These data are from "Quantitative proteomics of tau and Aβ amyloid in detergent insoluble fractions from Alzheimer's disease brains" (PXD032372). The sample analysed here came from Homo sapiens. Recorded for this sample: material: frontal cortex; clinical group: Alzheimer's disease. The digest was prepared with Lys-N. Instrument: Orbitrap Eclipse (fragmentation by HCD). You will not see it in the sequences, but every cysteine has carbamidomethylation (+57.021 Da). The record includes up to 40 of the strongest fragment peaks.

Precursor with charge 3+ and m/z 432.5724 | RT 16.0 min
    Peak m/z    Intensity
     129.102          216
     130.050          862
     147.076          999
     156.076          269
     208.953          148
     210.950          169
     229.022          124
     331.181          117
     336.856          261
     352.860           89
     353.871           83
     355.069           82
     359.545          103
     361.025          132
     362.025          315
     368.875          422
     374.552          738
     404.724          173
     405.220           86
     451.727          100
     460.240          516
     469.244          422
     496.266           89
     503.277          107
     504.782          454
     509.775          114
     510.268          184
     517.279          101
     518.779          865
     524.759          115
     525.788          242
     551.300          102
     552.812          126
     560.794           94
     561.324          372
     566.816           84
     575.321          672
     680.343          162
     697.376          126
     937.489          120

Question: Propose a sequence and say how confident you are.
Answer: KREHEKEVLQ
Confidence: confident, 99%

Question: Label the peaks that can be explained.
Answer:
130.05: y1-NH3
147.08: y1
404.72: b6^2+
460.24: b7-H2O^2+
469.24: b7^2+
509.78: b8-H2O^2+
510.27: b8-NH3^2+
518.78: b8^2+
551.30: b4
575.32: b9^2+
680.34: b5
937.49: b7